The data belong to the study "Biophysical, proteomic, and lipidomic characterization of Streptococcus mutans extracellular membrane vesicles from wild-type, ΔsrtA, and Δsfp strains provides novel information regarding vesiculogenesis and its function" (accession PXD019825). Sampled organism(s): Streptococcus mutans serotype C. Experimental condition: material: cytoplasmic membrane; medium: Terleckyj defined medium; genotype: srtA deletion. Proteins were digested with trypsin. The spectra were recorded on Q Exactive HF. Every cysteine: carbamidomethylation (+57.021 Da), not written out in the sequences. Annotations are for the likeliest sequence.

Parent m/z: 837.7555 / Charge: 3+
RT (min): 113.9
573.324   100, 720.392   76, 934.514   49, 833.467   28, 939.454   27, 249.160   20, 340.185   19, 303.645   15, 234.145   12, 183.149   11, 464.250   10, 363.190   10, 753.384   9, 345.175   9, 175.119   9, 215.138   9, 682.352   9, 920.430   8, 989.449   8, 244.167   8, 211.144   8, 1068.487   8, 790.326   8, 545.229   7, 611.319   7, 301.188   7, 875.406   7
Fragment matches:
- 234.145: y(2)
- 363.190: y(3)
- 573.324: y(5)
- 720.392: y(6)
- 833.467: y(7)
- 934.514: y(8)
- 920.430: b(8)
- 345.175: y(3)-H2O
- 790.326: b(7)-NH3
- 989.449: b(9)-H2O
- 249.160: a(2)
- 183.149: PI-CO internal
- 211.144: PI internal
- 215.138: LT internal
- 340.185: PIE internal
Top candidate: IYDTEANLSVENDLTIFPIESK
ID confidence: highly likely, 90%
Not ruled out: none found
Molecular formula: C112H175N25O40
Monoisotopic mass: 2510.2428 Da
Precursor mass error: +0.7 ppm
Share of listed intensity explained: 75%
Bond coverage: 7 of 21
Protein match: Global transcriptional regulator CodY (codY, P59388)
Residues: 86-107
Organism: Streptococcus mutans
Order taken from the database: I1-L8, S9-L14, P18-I19, S21-K22
Probable co-eluting peptide: AAMDDMGLDYYEAEGEAAFYGPK, 3+, precursor 838.69. Ions: y(2) 244.167, y(3) 301.188, y(4) 464.250, y(5) 611.319, y(6) 682.352, y(9) 939.454